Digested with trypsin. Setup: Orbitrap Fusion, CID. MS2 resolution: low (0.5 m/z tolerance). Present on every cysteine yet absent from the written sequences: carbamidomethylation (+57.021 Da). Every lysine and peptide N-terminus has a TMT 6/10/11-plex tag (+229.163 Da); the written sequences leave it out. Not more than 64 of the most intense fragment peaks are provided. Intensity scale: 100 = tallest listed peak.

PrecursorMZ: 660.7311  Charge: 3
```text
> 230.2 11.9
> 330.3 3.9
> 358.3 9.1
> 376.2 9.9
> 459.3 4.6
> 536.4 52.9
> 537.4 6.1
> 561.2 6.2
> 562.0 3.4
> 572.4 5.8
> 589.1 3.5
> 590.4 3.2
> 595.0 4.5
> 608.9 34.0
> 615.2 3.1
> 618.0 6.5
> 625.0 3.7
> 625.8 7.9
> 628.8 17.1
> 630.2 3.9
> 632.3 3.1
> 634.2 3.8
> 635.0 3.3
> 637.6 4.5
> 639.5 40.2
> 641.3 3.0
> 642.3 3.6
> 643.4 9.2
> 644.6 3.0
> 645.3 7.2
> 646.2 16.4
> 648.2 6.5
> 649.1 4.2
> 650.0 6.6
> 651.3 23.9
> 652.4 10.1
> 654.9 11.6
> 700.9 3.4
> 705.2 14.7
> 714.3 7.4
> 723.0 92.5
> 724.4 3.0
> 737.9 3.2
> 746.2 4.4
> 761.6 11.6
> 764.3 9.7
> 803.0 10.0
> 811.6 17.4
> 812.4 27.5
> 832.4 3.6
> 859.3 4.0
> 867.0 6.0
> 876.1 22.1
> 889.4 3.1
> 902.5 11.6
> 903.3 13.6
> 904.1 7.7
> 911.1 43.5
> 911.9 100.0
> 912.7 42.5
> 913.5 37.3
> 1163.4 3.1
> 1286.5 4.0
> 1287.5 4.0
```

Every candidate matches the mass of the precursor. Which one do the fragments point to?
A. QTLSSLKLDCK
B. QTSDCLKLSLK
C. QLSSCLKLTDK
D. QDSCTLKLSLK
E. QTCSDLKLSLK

Option A, QTLSSLKLDCK.

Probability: 99%
Fragment ions:
376.2  y(1)
536.4  y(2)
651.3  y(3)
764.3  y(4)
618.0  y(6)^2
705.2  y(8)^2
761.6  y(9)^2
812.4  y(10)^2
459.3  b(2)
230.2  b(2)^2
572.4  b(3)
859.3  b(6)
608.9  b(7)^2
723.0  b(9)^2
641.3  b(4)-H2O
358.3  b(1) or y(1)-H2O
803.0  b(10)^2 or y(10)-H2O^2
654.9  prec-H2O^3
537.4  y(2)+i
652.4  y(3)+i